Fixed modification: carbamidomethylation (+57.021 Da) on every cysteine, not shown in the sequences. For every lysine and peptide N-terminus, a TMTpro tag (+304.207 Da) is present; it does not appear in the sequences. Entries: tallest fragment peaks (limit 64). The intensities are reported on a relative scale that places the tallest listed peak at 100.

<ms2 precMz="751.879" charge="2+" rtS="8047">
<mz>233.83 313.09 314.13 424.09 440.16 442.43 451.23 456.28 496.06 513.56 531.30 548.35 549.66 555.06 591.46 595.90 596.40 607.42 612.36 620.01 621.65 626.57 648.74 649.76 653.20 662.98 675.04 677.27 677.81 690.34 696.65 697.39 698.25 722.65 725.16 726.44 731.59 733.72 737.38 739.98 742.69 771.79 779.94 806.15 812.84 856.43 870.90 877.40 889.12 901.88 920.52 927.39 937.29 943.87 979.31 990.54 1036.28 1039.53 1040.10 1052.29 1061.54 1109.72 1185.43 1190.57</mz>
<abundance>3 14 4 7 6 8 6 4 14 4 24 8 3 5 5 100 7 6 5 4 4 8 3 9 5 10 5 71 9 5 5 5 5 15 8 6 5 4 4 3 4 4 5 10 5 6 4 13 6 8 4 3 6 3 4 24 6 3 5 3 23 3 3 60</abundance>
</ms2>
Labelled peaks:
mz,ion
313.09,y2
697.39,y6
877.40,b5
990.54,b6
1061.54,b7
1190.57,b8
424.09,y3-H2O
Candidate sequences:
1. TVDWALAEYM	99%
Modified residues: only the fixed ones; Theoretical neutral mass: 1501.7448 Da; Explained intensity: 23%; Bond coverage: 5 of 9; Termini: one end was not made by the enzyme; Order not fixed by the main ion series: T1-W4, Y9-M10

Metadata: Organism of origin: Mus musculus. Sample details: material: retina; mixed conditions: nine mouse strains at 4, 12 and 18 months, both sexes, plus pooled carrier channel. Digestion: trypsin. Peptides were fragmented with CID and the spectra were recorded on Orbitrap Eclipse. Fragments were measured at unit resolution, so match them within 0.5 m/z.